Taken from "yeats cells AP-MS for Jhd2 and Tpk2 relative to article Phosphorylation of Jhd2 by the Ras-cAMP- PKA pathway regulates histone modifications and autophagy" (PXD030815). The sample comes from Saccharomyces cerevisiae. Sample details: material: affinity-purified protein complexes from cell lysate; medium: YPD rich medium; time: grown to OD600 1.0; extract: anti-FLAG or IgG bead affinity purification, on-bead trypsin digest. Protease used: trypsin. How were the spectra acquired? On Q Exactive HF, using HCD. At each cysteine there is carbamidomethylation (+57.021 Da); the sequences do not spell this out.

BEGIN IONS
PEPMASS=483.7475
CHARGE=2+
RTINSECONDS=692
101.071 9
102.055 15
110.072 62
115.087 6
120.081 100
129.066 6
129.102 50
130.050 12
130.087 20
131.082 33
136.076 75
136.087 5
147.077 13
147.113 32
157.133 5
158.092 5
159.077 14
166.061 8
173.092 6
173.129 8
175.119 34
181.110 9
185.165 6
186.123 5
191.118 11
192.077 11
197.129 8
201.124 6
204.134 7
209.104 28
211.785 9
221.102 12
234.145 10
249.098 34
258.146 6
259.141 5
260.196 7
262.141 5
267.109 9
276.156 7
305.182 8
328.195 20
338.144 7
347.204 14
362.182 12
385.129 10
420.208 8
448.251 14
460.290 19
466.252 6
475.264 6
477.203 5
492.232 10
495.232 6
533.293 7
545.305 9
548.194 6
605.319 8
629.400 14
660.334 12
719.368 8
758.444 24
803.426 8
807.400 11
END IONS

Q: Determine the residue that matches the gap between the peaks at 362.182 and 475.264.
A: Gap: 113.082 | Match: leucine or isoleucine (L/I) | Residue mass: 113.084

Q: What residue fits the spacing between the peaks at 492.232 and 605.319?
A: Observed difference: 113.087. Matching residue: leucine or isoleucine (L/I). Residue mass: 113.084.

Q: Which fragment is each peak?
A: 110.072 H immonium, 129.102 y1-18, 249.098 b2, 147.113 y1, 130.087 y1-17, 102.055 E immonium, 362.182 b3, 221.102 a2, 492.232 y4, 101.071 Q immonium, 605.319 y5, 276.156 y2, 258.146 y2-18, 475.264 b4

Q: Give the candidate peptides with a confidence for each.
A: (-17.03)-QHLISEEK
Probability correct: 0.99

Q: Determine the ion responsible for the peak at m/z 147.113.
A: At m/z 147.113: y1, corresponding to the last residue (K), charge 1+.

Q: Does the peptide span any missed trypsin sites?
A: Missed sites: 0.

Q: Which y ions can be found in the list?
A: y1, y2, y4 and y5.

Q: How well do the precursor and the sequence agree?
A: The error is -1.4 ppm relative to the theoretical m/z of 483.7482.